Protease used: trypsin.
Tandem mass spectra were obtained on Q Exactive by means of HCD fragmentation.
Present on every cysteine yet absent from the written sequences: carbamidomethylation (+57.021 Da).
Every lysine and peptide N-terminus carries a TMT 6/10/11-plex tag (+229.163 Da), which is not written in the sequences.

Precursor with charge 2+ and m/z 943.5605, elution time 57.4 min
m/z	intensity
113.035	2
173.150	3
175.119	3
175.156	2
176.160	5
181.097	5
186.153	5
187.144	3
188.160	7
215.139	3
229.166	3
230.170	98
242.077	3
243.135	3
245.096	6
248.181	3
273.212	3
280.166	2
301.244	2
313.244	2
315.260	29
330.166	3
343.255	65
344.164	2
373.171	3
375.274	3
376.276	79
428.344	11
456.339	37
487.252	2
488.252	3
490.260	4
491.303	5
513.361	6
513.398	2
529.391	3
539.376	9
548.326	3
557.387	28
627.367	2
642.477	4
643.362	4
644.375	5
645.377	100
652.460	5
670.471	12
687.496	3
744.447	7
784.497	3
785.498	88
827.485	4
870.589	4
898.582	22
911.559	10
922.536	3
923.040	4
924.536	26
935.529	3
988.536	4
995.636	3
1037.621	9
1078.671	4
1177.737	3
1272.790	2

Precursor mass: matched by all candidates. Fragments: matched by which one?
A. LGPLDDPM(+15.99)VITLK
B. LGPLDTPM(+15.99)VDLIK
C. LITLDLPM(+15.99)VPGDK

C

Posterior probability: 99%
Annotated peaks:
376.28	y1
491.30	y2
548.33	y3
645.38	y4
744.45	y5
988.54	y7
343.26	b1
456.34	b2
557.39	b3
670.47	b4
785.50	b5
898.58	b6
995.64	b7
627.37	y4-H2O
827.49	y6-CH4SO
924.54	y7-CH4SO
1037.62	y8-CH4SO
539.38	b3-H2O
652.46	b4-H2O
1078.67	b8-CH4SO
1177.74	b9-CH4SO
315.26	a1
428.34	a2
529.39	a3
642.48	a4
870.59	a6
911.56	precursor-CH4SO++
187.14	int IT-CO
215.14	int IT
245.10	int PM(+15.99)
330.17	int TLD
344.16	int PM(+15.99)V
230.17	whole tag